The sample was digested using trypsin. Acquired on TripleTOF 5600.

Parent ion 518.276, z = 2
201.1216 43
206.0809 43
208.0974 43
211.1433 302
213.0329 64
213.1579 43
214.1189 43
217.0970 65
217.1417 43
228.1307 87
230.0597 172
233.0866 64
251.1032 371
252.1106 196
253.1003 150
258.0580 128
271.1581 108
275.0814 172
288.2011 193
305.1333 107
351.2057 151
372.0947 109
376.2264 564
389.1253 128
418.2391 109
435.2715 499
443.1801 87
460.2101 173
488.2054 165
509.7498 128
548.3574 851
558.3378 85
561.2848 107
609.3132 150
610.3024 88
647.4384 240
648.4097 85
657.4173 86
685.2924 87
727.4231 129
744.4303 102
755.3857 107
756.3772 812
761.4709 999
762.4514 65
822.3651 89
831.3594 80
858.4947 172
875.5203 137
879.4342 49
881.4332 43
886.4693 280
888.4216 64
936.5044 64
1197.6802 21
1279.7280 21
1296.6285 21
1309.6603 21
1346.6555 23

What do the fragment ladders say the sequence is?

Converting the precursor at m/z 518.276 (2+) to neutral mass gives 1034.537 Da.

The y series is read from the C-terminus and starts from water plus a proton (19.018):
y2 288.2011: +269.1833 = possibly L/I + R (order not shown)
y3 435.2715: +147.0704 = F
y4 548.3574: +113.0859 = L/I
y6 761.4709: +213.1135 = possibly G + R, or N + V (order not shown)
y7 875.5203: +114.0494 = N
Delta mass, final y ion to intact peptide (MH+): 160.02 = C(+57.02)

The b ladder begins at 1.007 (a proton) and is read from the N-terminus:
b2 275.0814: +274.0741 = possibly C(+57.02) + N (order not shown)
b3 389.1253: +114.0439 = N

The complement of y 548.3574 lies 99.07 from b 389.1253: V

These steps get as far as C[+57.0215]NNVLF<269.1833>, leaving the gaps open. L stands for leucine or isoleucine, which have the same mass.

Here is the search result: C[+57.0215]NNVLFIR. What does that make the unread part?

Gap 269.1833 -> IR (269.185)
The peptide's calculated mass is 1034.533 Da.

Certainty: 99%
Labelled peaks: 288.2011 [y2] | 435.2715 [y3] | 548.3574 [y4] | 761.4709 [y6] | 875.5203 [y7] | 275.0814 [b2] | 389.1253 [b3] | 858.4947 [y7-NH3] | 258.0580 [b2-NH3] | 372.0947 [b3-NH3]